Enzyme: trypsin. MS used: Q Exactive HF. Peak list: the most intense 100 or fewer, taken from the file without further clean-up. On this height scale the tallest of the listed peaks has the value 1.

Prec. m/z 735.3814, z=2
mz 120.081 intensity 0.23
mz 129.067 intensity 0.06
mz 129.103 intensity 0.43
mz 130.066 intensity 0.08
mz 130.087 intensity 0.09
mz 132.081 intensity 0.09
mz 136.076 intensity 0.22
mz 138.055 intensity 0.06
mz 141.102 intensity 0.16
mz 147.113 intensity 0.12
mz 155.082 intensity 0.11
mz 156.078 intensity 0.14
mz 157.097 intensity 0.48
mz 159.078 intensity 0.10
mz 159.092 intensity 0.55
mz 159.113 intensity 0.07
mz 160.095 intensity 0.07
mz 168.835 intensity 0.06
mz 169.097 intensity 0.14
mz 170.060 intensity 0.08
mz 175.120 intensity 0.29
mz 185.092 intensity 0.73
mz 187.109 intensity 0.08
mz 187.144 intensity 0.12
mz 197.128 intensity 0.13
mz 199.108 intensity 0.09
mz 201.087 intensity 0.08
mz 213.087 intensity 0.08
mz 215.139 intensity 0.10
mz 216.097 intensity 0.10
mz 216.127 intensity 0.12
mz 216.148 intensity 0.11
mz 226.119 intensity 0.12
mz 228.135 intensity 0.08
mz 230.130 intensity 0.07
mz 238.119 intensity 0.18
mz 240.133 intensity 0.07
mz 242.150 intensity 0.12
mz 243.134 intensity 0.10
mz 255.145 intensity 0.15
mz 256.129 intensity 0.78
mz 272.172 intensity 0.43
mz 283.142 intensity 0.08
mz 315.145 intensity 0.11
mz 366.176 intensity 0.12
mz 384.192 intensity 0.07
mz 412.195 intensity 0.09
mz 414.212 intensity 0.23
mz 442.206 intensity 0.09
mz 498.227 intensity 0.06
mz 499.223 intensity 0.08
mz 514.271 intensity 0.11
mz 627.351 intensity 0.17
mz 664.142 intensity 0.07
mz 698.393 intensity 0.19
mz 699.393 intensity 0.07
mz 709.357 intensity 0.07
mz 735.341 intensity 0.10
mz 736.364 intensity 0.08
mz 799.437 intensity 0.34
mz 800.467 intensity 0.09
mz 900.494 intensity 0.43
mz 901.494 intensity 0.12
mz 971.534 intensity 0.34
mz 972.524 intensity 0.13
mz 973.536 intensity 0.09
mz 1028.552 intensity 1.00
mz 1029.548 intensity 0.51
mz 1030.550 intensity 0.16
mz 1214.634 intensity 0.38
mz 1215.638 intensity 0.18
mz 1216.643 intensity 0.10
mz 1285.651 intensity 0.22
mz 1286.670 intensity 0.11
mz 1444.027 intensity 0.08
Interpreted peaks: 175.12 (y1) | 272.17 (y2) | 514.27 (y4) | 627.35 (y5) | 698.39 (y6) | 799.44 (y7) | 900.49 (y8) | 971.53 (y9) | 1028.55 (y10) | 1214.63 (y11) | 1285.65 (y12) | 185.09 (b2) | 256.13 (b3) | 442.21 (b4) | 499.22 (b5) | 255.15 (y2-NH3) | 238.12 (b3-H2O) | 157.10 (a2) | 228.14 (a3) | 414.21 (a4) | 129.07 (int GA) | 141.10 (int PA-CO) | 169.10 (int PA) | 226.12 (int QP) | 315.15 (int AWG) | 412.20 (int PAWG) | 159.09 (imm W) | 160.10 (imm W isotope) | 699.39 (y6 isotope) | 901.49 (y8 isotope) | 1029.55 (y10 isotope) | 1030.55 (y10 2nd isotope) | 1215.64 (y11 isotope) | 1216.64 (y11 2nd isotope)
Assignment: SPAWGATTALNQPR
How sure: 99%
Alternative assignments: nothing close
PTMs: none
Share of listed intensity explained: 67%
Cleavages seen: 11 of 13
Specificity: one end was not made by the enzyme
Residues the ladder does not order: S1-P2, N11-Q12